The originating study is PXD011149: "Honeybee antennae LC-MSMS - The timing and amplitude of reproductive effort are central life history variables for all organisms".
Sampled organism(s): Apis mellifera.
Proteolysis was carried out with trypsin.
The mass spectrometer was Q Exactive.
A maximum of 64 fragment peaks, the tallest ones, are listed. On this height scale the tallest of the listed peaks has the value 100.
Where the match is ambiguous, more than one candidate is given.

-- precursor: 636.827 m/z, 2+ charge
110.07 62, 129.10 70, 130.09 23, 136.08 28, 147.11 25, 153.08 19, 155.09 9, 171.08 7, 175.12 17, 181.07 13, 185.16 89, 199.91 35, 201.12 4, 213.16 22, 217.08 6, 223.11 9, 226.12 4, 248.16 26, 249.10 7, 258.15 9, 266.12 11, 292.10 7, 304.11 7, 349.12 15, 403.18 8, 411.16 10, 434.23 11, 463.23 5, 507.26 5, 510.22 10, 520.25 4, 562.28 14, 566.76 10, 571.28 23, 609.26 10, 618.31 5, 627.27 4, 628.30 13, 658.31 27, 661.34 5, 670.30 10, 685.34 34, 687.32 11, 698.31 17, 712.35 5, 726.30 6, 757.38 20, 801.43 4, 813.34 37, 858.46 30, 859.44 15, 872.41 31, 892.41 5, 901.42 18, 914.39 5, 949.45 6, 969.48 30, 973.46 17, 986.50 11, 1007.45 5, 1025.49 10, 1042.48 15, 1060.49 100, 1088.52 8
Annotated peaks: 1060.49: y10, 185.16: a2, 129.10: y1-H2O, 110.07: imm H, 872.41: y8, 658.31: y6, 248.16: y2, 147.11: y1, 571.28: y5, 130.09: y1-NH3, 213.16: b2, 757.38: y7, 973.46: y9, 1042.48: y10-H2O, 434.23: y4, 411.16: int. SHAD, 1025.49: b10, 217.08: int. TD, 201.12: int. IS
Match: VISTDVSHADTK, probability 99%
PTMs: none
Molecular formula: C53H89N15O21
Cleavages seen: 9 of 11
Taxon: Apis mellifera
Precursor neutral mass: 1271.639 Da